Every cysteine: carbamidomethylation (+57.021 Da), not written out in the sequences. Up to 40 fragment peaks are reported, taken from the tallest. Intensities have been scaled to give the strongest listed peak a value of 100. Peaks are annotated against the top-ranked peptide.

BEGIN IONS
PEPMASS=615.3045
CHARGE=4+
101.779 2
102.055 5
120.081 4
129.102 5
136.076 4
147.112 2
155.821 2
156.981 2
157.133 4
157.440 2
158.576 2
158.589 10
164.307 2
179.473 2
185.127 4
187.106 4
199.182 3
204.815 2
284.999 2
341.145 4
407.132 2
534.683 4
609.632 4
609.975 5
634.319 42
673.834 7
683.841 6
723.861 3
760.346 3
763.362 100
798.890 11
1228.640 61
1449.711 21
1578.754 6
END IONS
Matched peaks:
147.112,y1 +K
763.362,y6
634.319,b11++
683.841,b12++ +V
798.890,b14++ +TE
129.102,y1-H2O
1449.711,b13-H2O
1578.754,b14-H2O
199.182,a2
187.106,internal SV
341.145,internal PQD
102.055,imm(E)
120.081,imm(F)
Plausible peptides:
#1 LLEKHDESVTDVTEVPQDFEK - fairly confident
Modified residues: none; Formula: C107H168N26O40; Monoisotopic mass: 2457.1911 Da; Mass error: -0.9 ppm; Intensity explained: 62%; Bonds covered: 5 of 20; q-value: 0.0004; Taxon: Homo sapiens; Neutral mass: 2457.189 Da; Order taken from the database: L1-D11, T13-E14, P16-E20

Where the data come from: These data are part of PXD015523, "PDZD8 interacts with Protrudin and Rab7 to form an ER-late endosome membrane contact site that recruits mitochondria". Material from Homo sapiens was analysed. The sample: strain: HCT116; material: cells; treatment: DSP crosslinking; extract: immunoprecipitation, on-bead tryptic digest. Digested with trypsin. Note that the instrument was Q Exactive Plus. The software merged each recognised isotope cluster into one peak at charge 1.